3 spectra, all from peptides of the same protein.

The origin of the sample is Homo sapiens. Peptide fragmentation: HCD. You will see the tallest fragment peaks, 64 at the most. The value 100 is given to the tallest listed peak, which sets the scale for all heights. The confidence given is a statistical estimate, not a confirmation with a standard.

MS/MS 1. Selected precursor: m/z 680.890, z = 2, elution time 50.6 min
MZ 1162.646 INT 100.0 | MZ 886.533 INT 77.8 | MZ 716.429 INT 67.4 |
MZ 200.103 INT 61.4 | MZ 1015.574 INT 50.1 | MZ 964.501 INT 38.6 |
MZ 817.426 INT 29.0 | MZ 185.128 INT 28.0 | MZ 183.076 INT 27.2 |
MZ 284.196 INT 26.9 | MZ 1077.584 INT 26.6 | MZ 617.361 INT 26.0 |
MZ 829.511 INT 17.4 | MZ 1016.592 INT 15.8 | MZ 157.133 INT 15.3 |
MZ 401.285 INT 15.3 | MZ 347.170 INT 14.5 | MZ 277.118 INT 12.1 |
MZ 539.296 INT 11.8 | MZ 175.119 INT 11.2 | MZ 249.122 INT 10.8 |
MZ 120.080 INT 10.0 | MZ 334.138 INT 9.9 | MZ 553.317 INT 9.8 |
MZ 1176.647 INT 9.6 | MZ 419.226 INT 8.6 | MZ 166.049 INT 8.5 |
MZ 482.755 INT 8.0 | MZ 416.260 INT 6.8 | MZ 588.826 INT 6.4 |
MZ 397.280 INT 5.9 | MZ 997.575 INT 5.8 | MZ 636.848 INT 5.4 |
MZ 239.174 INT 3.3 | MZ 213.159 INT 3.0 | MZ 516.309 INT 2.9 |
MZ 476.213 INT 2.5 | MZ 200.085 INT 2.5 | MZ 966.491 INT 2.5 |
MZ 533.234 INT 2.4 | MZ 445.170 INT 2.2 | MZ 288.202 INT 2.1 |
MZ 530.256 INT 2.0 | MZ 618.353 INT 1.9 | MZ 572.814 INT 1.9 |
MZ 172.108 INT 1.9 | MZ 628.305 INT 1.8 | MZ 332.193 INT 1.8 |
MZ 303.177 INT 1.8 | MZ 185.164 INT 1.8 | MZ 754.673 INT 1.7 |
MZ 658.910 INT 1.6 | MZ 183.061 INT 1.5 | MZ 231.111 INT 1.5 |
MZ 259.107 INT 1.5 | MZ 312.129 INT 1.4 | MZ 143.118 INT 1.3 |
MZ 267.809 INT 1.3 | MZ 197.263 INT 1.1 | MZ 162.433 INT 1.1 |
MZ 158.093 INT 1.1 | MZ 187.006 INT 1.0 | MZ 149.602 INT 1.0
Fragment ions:
175.119	y1
303.177	y2
416.260	y3
553.317	y4
817.426	y6
964.501	y7
482.755	y7^2+
1077.584	y8
539.296	y8^2+
1176.647	y9
588.826	y9^2+
185.128	b2
284.196	b3
397.280	b4
158.093	y1-NH3
157.133	a2
120.080	Imm-F
Possible identities:
* ALVLFTYHLQR 0.99

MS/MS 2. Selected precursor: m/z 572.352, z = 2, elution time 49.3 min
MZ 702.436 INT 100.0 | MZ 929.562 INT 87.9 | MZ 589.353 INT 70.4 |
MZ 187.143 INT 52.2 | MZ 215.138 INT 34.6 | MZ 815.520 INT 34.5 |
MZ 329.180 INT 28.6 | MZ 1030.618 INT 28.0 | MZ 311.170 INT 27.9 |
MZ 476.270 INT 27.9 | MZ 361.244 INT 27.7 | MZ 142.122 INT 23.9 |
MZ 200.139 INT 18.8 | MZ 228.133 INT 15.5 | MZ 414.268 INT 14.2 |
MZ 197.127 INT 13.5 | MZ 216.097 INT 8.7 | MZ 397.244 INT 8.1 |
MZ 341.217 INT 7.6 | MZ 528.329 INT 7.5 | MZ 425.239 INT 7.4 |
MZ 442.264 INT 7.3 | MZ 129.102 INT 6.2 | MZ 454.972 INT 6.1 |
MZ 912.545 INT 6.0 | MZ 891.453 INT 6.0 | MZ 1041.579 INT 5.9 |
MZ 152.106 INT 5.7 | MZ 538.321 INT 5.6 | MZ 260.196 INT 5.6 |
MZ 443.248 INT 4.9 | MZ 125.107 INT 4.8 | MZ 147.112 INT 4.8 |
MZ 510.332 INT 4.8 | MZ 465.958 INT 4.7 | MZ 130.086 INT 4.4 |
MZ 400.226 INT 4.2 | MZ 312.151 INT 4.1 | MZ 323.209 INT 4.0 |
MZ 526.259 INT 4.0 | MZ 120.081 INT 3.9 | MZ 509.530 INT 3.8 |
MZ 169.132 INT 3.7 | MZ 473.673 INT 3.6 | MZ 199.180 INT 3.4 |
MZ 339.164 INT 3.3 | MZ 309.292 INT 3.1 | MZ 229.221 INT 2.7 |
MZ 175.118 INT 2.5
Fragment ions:
147.112	y1
260.196	y2
361.244	y3
476.270	y4
589.353	y5
702.436	y6
815.520	y7
929.562	y8
1030.618	y9
215.138	b2
329.180	b3
442.264	b4
129.102	y1-H2O
130.086	y1-NH3
197.127	b2-H2O
311.170	b3-H2O
312.151	b3-NH3
425.239	b4-NH3
538.321	b5-NH3
187.143	a2
414.268	a4
200.139	NL-CO internal
216.097	TN internal
228.133	NL internal
341.217	NLL internal
443.248	LLDT internal
Possible identities:
* LTNLLLDTLK 0.99

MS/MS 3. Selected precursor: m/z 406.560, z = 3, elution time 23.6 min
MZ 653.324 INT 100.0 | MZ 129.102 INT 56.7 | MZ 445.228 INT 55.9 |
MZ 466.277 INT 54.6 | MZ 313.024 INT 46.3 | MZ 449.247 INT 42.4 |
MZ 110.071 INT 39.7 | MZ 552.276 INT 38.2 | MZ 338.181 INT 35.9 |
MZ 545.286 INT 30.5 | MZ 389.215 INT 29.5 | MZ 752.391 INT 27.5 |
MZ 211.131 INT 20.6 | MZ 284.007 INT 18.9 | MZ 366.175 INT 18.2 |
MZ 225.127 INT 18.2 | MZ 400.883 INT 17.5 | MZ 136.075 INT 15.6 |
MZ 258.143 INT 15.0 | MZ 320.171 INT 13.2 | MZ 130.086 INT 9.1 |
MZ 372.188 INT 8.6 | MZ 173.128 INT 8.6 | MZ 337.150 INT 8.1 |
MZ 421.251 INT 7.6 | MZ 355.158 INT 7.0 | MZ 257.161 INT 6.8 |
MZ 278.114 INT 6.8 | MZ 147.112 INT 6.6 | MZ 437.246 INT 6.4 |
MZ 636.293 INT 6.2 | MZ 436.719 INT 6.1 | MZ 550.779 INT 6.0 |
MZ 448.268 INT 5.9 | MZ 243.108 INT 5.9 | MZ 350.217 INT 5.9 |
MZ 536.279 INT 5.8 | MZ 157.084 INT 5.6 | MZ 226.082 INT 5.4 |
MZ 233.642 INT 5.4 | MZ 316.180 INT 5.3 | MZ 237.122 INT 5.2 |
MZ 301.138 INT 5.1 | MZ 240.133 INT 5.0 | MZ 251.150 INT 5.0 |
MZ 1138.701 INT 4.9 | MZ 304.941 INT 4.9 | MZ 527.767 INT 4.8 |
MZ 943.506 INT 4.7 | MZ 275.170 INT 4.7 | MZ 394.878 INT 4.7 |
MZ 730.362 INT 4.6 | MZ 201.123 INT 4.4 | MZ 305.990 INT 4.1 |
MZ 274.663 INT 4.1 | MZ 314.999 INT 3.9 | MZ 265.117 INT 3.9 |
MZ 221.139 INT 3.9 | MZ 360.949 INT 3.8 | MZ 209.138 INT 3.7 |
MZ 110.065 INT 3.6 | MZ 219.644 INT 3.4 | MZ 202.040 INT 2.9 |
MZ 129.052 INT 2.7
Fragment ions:
147.112	y1
275.170	y2
389.215	y3
552.276	y4
653.324	y5
752.391	y6
445.228	y7^2+
545.286	y9^2+
466.277	b4
233.642	b4^2+
943.506	b8
536.279	b9^2+
129.102	y1-H2O
130.086	y1-NH3
257.161	y2-H2O
258.143	y2-NH3
372.188	y3-NH3
636.293	y5-NH3
436.719	y7-NH3^2+
448.268	b4-H2O
449.247	b4-NH3
225.127	b4-NH3^2+
274.663	b5-NH3^2+
527.767	b9-NH3^2+
400.883	p-NH3^3+
173.128	SL-CO internal
201.123	SL internal
237.122	TY-CO internal
243.108	NQ internal
251.150	LH internal
265.117	TY internal
278.114	YN internal
320.171	SLH-H2O internal
338.181	SLH internal
350.217	LHV internal
437.246	SLHV internal
110.071	Imm-H
136.075	Imm-Y
Possible identities:
* KSLHVTYNQK 0.99

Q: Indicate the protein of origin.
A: Polyprenol dehydrogenase (DHRSX, Q8N5I4).

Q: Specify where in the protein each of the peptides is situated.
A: LTNLLLDTLK (158-167), ALVLFTYHLQR (214-224), KSLHVTYNQK (301-310).

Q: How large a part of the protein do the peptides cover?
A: 31 of 330 residues (9%).